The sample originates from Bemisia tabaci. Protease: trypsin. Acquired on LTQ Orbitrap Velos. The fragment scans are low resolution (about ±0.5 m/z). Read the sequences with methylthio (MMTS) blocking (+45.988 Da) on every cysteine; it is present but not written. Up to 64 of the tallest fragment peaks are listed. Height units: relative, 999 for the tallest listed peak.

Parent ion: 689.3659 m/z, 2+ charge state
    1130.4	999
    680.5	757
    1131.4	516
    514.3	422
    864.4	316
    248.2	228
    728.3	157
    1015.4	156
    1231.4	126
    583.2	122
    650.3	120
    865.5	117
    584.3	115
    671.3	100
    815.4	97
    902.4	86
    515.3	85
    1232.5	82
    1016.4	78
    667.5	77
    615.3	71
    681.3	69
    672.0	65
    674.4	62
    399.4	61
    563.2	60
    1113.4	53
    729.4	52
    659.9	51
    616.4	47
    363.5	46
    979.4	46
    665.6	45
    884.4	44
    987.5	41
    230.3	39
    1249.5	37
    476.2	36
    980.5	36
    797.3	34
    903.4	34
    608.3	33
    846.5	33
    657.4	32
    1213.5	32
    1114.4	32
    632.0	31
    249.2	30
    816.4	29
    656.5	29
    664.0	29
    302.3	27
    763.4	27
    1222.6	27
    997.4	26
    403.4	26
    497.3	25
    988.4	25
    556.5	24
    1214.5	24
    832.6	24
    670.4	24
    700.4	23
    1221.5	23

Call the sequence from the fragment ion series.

For precursor m/z 689.3659 and charge 2+: neutral mass 1376.717 Da.

The y-ion series, read from the C-terminus, with a start of 19.018 (water plus a proton):
y2 248.2: +229.2 = maybe D + N, or K/Q + T; order not shown
y4 476.2: +228.0 = maybe D + L/I, or E + V, or M + P, or N + N; order not shown
y5 563.2: +87.0 = S
y6 650.3: +87.1 = S
y7 763.4: +113.1 = L/I
y8 864.4: +101.0 = T
y9 979.4: +115.0 = D
y11 1221.5: +242.1 = maybe E + L/I, or K/Q + N; order not shown
What is left from the last y ion to MH+: 156.2 = R

From a start of one proton (1.007), the b ions read from the N-terminal end:
b? 514.3: +513.3 = a gap, left open
b? 615.3: +101.0 = T
b? 728.3: +113.0 = L/I
b? 815.4: +87.1 = S
b? 902.4: +87.0 = S
b? 1015.4: +113.0 = L/I
b? 1130.4: +115.0 = D
b? 1231.4: +101.0 = T
The gap from the last b ion to the whole peptide (MH+, less water) is 128.3, which corresponds to K/Q

From these steps alone: R[242.1 Da]DTLSSLDT(K/Q). L stands for leucine or isoleucine, which have the same mass.

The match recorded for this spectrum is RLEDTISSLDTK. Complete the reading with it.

LE weighs 242.127, for the gap of 242.1.
The whole peptide comes to 1376.715 Da, against 1376.717 measured.

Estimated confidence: very strong, 99%
Fragment assignments:
- 248.2: y2
- 476.2: y4
- 497.3: b4-NH3
- 514.3: b4
- 515.3: b4 iso1
- 563.2: y5
- 615.3: b5
- 650.3: y6
- 680.5: precursor-H2O²⁺
- 728.3: b6
- 729.4: b6 iso1
- 763.4: y7
- 797.3: b7-H2O
- 815.4: b7
- 816.4: b7 iso1
- 846.5: y8-H2O
- 864.4: y8
- 865.5: y8 iso1
- 884.4: b8-H2O
- 902.4: b8
- 903.4: b8 iso1
- 979.4: y9
- 980.5: y9 iso1
- 987.5: a9
- 997.4: b9-H2O
- 1015.4: b9
- 1016.4: b9 iso1
- 1130.4: b10
- 1131.4: b10 iso1
- 1213.5: b11-H2O
- 1221.5: y11
- 1231.4: b11
- 1232.5: b11 iso1